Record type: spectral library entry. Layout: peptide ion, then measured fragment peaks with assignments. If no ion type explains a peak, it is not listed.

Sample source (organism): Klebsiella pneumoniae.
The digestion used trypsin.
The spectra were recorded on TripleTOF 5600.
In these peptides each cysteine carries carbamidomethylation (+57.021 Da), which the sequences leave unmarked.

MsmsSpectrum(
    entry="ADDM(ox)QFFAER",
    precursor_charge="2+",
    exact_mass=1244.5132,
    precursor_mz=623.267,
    mzs=[159.078, 175.121, 302.100, 522.277, 669.339, 779.394, 780.352, 797.408, 995.468],
    intensities=[50.0, 41.7, 83.3, 100.0, 75.0, 25.0, 25.2, 50.2, 25.0],
    annotation=["a2", "y1", "b3", "y4", "y5", "y6-H2O", "y6-NH3", "y6", "y8-CH4SO"]
)
Posterior probability: 0.99

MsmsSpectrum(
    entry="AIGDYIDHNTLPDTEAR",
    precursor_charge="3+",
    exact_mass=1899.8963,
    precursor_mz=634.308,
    mzs=[86.094, 110.070, 136.074, 175.117, 246.154, 336.123, 476.254, 591.272, 688.333, 801.425, 902.459, 1153.586, 1268.609],
    intensities=[100.0, 37.8, 42.6, 22.6, 57.1, 23.6, 54.8, 33.8, 95.6, 17.8, 18.9, 17.2, 21.9],
    annotation=["imm L/I", "imm H", "imm Y", "y1", "y2", "int. GDY", "y4", "y5", "y6", "y7", "y8", "y10", "y11"]
)
Posterior probability: 0.99